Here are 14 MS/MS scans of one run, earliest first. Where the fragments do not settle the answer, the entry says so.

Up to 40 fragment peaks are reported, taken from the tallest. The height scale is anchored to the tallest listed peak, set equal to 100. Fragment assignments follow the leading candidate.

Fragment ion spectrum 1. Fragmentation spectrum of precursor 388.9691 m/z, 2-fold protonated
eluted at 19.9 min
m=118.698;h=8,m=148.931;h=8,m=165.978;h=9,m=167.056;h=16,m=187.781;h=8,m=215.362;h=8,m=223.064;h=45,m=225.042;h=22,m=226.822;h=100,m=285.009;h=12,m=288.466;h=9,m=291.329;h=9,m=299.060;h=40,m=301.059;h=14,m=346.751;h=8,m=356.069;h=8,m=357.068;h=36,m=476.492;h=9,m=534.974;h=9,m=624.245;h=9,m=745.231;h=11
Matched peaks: -
Candidate: none found

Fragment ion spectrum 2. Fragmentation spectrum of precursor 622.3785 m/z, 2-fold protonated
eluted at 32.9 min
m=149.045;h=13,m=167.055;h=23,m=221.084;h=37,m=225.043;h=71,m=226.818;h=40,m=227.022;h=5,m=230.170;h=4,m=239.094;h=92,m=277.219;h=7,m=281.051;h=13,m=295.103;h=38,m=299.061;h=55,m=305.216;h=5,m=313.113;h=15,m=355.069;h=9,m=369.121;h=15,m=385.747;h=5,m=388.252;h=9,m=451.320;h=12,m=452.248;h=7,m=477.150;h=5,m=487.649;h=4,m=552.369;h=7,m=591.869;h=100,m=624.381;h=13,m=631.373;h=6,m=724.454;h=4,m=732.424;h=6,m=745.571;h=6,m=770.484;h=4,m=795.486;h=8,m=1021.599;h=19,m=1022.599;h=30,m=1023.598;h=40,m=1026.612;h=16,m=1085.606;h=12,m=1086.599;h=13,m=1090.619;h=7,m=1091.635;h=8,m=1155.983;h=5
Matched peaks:
451.320  y1
552.369  y2
724.454  y4
795.486  y5
305.216  intact tag
Candidate: [+304.2071]-GSAATTK[+304.2071] (favoured, 65%)

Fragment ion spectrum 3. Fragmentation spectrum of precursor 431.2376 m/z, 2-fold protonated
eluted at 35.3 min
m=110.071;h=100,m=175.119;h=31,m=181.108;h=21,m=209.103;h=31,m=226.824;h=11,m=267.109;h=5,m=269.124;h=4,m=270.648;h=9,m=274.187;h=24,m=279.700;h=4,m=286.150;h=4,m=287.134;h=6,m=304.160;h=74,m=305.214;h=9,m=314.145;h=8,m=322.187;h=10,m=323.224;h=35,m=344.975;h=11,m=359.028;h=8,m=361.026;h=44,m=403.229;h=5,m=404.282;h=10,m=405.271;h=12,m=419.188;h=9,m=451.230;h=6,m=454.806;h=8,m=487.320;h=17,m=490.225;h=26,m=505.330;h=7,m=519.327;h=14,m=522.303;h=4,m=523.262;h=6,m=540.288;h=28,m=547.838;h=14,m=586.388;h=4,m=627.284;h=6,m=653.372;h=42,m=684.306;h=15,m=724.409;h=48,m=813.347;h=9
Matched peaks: -
Candidate: unknown

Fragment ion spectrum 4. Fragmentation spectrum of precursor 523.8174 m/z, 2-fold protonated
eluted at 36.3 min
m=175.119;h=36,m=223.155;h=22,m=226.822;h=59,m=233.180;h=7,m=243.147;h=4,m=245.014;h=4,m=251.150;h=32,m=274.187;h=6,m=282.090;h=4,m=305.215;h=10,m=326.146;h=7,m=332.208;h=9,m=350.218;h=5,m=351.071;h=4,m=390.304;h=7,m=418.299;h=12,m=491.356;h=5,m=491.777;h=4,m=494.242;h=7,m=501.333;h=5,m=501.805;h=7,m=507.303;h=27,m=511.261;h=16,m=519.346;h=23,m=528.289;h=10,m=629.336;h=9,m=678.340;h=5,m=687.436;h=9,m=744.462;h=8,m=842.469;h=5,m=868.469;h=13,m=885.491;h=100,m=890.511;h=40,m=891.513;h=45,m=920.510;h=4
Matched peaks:
175.119  y1
528.289  y5
629.336  y6
418.299  b1
519.346  b2
687.436  b4
744.462  b5
511.261  y5-NH3
501.333  b2-H2O
390.304  a1
491.356  a2
305.215  intact tag
Candidate: [+304.2071]-LTPAGQR (favoured, 80%)

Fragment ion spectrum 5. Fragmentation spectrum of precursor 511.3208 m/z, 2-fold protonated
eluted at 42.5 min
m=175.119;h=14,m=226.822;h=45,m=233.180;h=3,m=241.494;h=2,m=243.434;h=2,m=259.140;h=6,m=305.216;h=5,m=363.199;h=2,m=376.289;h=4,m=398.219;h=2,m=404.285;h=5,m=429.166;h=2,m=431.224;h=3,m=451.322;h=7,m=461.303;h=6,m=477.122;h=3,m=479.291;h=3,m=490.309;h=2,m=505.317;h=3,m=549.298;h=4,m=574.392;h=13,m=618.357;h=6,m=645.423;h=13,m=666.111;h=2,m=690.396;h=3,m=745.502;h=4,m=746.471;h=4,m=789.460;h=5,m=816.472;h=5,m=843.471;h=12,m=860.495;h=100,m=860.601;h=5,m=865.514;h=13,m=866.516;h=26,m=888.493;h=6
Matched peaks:
175.119  y1
618.357  y6
404.285  b1
461.303  b2
574.392  b3
645.423  b4
746.471  b5
259.140  y2-NH3
431.224  y4-NH3
376.289  a1
305.216  intact tag
Candidate: [+304.2071]-VGIATTR (probable, 90%)
Modifications: a TMTpro tag on the N-terminus
Residues the ladder does not order: none

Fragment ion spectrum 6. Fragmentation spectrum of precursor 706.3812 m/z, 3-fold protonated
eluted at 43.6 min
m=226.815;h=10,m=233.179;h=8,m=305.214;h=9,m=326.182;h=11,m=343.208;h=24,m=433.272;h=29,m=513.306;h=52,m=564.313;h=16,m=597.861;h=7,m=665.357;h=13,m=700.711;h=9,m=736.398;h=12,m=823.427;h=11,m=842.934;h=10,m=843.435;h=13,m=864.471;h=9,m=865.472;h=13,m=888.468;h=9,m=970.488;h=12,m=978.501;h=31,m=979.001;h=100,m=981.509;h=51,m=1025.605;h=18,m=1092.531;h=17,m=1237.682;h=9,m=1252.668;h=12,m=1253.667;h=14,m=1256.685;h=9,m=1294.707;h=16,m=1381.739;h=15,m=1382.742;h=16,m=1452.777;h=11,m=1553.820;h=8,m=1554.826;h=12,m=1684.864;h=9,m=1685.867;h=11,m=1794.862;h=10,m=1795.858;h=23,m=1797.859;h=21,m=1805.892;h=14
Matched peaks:
343.208  y3
1025.605  y6
513.306  y6²⁺
1237.682  y8
1294.707  y9
1381.739  y10
1452.777  y11
1553.820  y12
1684.864  y13
842.934  y13²⁺
433.272  b1
564.313  b2
665.357  b3
736.398  b4
823.427  b5
1092.531  b8
326.182  y3-NH3
700.711  p-NH3³⁺
305.214  intact tag
843.435  y13²⁺ isotope
1382.742  y10 isotope
1554.826  y12 isotope
1685.867  y13 isotope
Candidate: [+304.2071]-QMTASGPDYSK[+304.2071]PAR (secure, 99%)
Modifications: a TMTpro tag on the N-terminus and a TMTpro tag on K11
Residues the ladder does not order: P7-D8, Y9-K11, P12-R14

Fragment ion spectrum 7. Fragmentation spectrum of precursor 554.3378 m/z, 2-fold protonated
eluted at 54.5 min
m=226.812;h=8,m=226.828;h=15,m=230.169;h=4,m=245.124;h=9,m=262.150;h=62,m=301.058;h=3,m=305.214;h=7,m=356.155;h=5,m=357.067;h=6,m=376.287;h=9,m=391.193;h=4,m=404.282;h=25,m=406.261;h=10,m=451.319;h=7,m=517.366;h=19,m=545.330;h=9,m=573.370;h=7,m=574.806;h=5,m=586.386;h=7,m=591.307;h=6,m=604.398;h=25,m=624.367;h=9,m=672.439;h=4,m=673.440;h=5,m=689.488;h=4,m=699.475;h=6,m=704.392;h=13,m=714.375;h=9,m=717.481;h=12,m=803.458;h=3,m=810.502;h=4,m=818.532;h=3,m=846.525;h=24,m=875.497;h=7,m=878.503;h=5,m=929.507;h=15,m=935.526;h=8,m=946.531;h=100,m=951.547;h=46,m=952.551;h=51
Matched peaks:
262.150  y2
391.193  y3
591.307  y5
704.392  y6
404.282  b1
517.366  b2
604.398  b3
717.481  b4
846.525  b5
245.124  y2-NH3
586.386  b3-H2O
699.475  b4-H2O
376.287  a1
689.488  a4
818.532  a5
545.330  p-H2O²⁺
305.214  intact tag
Candidate: [+304.2071]-VISIESR (favoured, 65%)

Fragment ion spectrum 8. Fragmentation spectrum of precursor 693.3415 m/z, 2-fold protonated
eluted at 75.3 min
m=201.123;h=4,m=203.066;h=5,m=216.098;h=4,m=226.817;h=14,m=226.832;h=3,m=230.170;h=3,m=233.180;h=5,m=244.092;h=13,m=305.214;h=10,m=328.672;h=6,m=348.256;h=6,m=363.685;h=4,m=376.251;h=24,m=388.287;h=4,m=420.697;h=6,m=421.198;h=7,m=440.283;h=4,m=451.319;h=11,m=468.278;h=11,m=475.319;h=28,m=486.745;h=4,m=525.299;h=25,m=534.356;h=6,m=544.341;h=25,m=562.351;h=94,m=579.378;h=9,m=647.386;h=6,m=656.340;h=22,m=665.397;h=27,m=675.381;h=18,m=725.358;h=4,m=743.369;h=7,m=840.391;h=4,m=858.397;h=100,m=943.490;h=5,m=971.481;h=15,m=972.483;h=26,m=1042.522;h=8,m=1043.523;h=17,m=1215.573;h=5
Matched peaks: -
Candidate: no reliable match

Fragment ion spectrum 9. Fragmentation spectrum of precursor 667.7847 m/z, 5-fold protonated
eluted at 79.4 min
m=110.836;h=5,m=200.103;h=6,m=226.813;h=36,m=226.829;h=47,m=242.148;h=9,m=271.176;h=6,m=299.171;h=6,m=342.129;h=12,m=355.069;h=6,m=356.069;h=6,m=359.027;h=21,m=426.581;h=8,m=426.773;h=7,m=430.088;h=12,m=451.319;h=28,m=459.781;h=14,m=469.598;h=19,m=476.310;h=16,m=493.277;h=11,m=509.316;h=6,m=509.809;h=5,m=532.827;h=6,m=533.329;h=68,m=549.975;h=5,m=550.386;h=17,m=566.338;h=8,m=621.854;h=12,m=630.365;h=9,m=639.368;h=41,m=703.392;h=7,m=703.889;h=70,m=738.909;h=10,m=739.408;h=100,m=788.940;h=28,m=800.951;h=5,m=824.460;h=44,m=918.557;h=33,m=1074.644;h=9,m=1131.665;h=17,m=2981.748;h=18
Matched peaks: -
Candidate: no reliable match

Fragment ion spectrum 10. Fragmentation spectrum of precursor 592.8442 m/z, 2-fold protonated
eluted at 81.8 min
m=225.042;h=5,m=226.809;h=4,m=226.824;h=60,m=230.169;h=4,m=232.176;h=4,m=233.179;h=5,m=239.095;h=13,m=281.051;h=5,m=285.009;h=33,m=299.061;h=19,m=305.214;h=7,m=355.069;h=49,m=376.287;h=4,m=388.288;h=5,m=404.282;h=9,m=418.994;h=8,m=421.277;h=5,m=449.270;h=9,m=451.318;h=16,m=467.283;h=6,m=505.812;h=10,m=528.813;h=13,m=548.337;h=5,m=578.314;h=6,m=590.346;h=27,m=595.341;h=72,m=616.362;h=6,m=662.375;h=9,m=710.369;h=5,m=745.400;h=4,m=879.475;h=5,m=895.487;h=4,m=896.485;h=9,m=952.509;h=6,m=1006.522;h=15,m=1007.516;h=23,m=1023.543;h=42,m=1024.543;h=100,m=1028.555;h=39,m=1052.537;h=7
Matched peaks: -
Candidate: no peptide assigned

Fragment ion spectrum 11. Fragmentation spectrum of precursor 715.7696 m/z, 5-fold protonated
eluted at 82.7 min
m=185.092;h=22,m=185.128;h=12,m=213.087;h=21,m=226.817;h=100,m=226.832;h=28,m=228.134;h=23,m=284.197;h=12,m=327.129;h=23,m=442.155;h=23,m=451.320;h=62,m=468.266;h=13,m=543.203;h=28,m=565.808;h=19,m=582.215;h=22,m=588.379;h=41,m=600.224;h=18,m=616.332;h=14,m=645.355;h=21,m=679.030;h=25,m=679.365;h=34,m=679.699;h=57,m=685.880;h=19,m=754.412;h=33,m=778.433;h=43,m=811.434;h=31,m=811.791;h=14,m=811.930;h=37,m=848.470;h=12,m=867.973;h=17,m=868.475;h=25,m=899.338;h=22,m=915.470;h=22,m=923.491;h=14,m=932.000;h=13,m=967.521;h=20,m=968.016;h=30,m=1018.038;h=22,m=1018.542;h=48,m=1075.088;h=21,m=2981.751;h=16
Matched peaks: -
Candidate: unknown

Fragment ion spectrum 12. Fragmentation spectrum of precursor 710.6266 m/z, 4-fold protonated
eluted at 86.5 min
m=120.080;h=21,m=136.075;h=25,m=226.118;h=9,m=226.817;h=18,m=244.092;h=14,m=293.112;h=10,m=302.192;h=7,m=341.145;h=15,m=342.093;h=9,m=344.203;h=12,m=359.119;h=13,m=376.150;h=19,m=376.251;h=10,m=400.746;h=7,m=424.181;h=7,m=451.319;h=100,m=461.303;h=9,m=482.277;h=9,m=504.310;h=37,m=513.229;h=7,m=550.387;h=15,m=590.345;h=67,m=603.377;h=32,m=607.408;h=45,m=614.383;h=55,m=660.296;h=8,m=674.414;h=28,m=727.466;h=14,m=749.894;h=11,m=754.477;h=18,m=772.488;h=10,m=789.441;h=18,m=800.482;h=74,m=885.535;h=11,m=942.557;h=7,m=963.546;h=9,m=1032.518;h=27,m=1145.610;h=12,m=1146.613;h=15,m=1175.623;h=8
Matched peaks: -
Candidate: no confident match
A peptide near this m/z would explain some peaks: [+304.2071]-AQVADQDIPQDTAFFSALYK[+304.2071], charge 4, m/z 709.88; its peaks: y1 451.319, b2 504.310, b3 603.377, y2 614.383, b4 674.414, y3 727.466, b5 789.441, y5 885.535, b8 1145.610

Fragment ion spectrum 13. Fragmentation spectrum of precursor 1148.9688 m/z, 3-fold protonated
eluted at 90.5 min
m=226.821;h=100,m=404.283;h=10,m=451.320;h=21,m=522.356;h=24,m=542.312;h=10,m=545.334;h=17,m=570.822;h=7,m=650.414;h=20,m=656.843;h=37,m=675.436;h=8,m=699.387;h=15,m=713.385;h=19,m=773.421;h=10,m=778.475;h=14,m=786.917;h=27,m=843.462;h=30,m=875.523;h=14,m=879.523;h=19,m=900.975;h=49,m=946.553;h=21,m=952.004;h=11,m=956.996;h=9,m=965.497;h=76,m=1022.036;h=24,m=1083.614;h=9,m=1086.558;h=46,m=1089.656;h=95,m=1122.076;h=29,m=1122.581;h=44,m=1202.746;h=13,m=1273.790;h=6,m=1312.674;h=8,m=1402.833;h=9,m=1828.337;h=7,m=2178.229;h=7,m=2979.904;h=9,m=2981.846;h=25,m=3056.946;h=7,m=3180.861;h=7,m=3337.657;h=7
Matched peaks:
451.320  y1
522.356  y2
650.414  y3
778.475  y4
879.523  y5
1089.656  y7
545.334  y7²⁺
1202.746  y8
1273.790  y9
1402.833  y10
404.283  b1
675.436  b4
875.523  b6
946.553  b7
1083.614  b8
542.312  b8²⁺
570.822  b9²⁺
1312.674  b11
656.843  b11²⁺
713.385  b12²⁺
786.917  b13²⁺
843.462  b14²⁺
900.975  b15²⁺
965.497  b16²⁺
1022.036  b17²⁺
1086.558  b18²⁺
1122.076  b19²⁺
1122.581  b19²⁺ isotope
Candidate: [+304.2071]-VGLTEAAHGGDLFLDEIEALPLTQQAK[+304.2071] (secure, 99%)
Modifications: a TMTpro tag on the N-terminus and a TMTpro tag on K27
Residues the ladder does not order: G2-T4, E5-A6, G10-D11, P21-L22

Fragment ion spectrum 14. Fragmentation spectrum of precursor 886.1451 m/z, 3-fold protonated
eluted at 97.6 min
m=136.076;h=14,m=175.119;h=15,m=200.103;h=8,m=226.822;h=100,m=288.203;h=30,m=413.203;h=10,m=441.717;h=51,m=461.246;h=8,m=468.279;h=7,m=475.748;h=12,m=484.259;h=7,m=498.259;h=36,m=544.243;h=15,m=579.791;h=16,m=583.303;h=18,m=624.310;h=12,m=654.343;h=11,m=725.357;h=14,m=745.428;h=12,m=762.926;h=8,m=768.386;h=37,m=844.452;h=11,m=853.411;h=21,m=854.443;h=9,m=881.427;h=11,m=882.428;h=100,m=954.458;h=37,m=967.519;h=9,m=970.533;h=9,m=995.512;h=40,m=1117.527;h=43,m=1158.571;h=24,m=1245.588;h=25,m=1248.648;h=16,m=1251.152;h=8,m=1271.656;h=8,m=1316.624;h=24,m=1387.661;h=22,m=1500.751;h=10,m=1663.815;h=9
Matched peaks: -
Candidate: unknown
A peptide near this m/z would explain some peaks: [+304.2071]-YDANNIYLAAQYTQTYNATR, charge 3, m/z 886.77; its peaks: y1 175.119, y4 461.246, b2 583.303, y5 624.310, b3 654.343, y6 725.357, b4 768.386, y7 853.411, b5 882.428, y8 954.458, b6 995.512, y9 1117.527, b7 1158.571, y10 1245.588, b8 1271.656, y11 1316.624, y12 1387.661, y13 1500.751, y14 1663.815

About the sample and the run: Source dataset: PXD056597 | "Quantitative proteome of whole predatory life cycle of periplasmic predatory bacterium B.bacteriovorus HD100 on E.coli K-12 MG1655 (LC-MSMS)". Sample organism: Bdellovibrio bacteriovorus HD100. The sample: strain: HD100 and K-12 MG1655; material: cell pellet; genotype: wild type; medium: Ca/HEPES buffer. The protease here was trypsin. MS/MS acquired on Orbitrap Fusion Lumos.